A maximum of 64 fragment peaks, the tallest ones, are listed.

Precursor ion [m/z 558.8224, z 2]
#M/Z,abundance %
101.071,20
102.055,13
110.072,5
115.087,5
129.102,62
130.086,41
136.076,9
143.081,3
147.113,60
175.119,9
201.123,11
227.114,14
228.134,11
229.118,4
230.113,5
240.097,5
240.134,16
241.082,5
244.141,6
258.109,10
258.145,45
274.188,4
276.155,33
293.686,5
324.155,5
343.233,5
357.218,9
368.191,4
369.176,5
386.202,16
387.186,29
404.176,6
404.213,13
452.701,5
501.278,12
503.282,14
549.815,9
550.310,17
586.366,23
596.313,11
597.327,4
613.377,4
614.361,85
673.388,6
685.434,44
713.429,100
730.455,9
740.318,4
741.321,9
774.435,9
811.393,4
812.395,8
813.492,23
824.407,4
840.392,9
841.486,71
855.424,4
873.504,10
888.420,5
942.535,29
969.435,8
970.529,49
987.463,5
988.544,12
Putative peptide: SRVTGIVQEK
Estimated probability: 0.99
Modifications: none | Monoisotopic mass: 1115.6299 Da | Error: +0.3 ppm | Share of listed intensity explained: 82% | Backbone bonds with an ion: 8 of 9 | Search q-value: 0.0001 | Source protein: E3 ubiquitin-protein ligase RNF123 (RNF123, Q5XPI4) | Protein positions: 24-33 | Organism: Homo sapiens | Precursor neutral mass: 1115.630 Da
Assigned peaks: y1 = 147.113, y2 = 276.155, y3 = 404.213, y4 = 503.282, y6 = 673.388, y7 = 774.435, y8 = 873.504, b2 = 244.141, b5 = 501.278, b6 = 614.361, b7 = 713.429, b7²⁺ = 357.218, b8 = 841.486, b9 = 970.529, y1-H2O = 129.102, y1-NH3 = 130.086, y2-H2O = 258.145, y3-H2O = 386.202, y3-NH3 = 387.186, b2-NH3 = 227.114, a6 = 586.366, a7 = 685.434, a8 = 813.492, a9 = 942.535, precursor-H2O²⁺ = 549.815, precursor-NH3²⁺ = 550.310, internal VT = 201.123, internal VQ = 228.134, internal QE-CO = 230.113, internal QE-H2O = 240.097, internal QE = 258.109, immonium Q = 101.071, immonium E = 102.055

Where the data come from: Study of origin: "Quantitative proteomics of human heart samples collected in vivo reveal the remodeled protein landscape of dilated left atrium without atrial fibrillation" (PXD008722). The sample was sourced from Homo sapiens. The sample: material: right atrium biopsy; clinical group: mitral valve regurgitation; fraction: 10. Digested with trypsin. Fragment spectra were generated by HCD and measured on Q Exactive.